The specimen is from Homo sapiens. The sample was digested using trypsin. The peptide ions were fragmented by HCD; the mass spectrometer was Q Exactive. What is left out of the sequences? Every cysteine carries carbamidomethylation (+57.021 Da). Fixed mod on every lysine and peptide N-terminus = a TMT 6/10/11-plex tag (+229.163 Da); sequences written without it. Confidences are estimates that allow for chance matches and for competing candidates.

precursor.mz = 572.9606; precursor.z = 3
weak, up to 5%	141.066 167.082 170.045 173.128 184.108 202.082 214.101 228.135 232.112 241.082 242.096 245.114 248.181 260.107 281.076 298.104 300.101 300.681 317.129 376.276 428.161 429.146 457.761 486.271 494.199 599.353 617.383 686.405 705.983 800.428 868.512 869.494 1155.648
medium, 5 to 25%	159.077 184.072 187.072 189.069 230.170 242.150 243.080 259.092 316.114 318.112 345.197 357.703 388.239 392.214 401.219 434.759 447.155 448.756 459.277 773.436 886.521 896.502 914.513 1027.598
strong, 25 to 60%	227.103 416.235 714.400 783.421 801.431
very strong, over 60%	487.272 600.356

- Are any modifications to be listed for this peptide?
  No modifications to list.

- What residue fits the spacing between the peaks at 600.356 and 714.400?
  The gap equals 114.044 and corresponds to asparagine (N), which has a residue mass of 114.043.

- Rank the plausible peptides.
  DAAINSLLQMGEEP (very strong)

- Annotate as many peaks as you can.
  159.077 int GE-CO
184.072 int NS-H2O
187.072 int GE
189.069 int MG
202.082 int NS
227.103 y2-H2O
228.135 int IN
230.170 tag ion
232.112 int QM-CO
241.082 int EE-H2O
242.150 int LQ
245.114 y2
259.092 int EE
260.107 int QM
298.104 int GEE-H2O
300.101 int MGE-H2O
316.114 int GEE
317.129 int QMG
318.112 int MGE
345.197 b1
388.239 a2
416.235 b2
447.155 int MGEE
459.277 a3
487.272 b3
600.356 b4
686.405 a5
714.400 b5
773.436 a6
783.421 b6-H2O
801.431 b6
886.521 a7
896.502 b7-H2O
914.513 b7
1027.598 b8
1155.648 b9

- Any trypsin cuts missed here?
  It has none.

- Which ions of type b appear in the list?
  b1, b2, b3, b4, b5, b6, b7, b8 and b9.

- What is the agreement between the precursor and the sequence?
  Using the theoretical m/z of 572.9607, one obtains an error of -0.2 ppm.